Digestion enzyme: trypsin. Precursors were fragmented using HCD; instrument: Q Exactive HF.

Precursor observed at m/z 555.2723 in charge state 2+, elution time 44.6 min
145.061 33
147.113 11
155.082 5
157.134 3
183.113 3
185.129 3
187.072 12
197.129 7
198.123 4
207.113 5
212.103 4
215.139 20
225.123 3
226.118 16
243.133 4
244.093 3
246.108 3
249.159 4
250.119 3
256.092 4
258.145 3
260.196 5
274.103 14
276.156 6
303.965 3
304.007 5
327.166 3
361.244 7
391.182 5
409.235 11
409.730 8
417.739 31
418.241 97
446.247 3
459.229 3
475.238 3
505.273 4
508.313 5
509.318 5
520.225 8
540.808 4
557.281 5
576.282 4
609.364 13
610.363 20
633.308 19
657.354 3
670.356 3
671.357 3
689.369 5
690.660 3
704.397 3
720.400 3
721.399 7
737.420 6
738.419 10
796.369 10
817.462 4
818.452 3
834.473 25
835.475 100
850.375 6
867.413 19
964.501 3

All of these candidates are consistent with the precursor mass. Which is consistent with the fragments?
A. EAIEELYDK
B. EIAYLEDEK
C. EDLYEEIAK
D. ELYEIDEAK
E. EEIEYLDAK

(B)

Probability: 99%
Annotated peaks: 215.14 -> a2; 633.31 -> y5; 867.41 -> y7; 147.11 -> y1; 796.37 -> y6; 520.23 -> y4; 850.38 -> y7-NH3; 276.16 -> y2; 391.18 -> y3; 243.13 -> b2; 258.15 -> y2-H2O; 225.12 -> b2-H2O
Further peaks fit a co-eluting peptide: SGEPQTFTLK (2+, m/z 554.29): 145.06 -> b2; 260.20 -> y2; 274.10 -> b3; 361.24 -> y3; 508.31 -> y4; 609.36 -> y5; 737.42 -> y6; 834.47 -> y7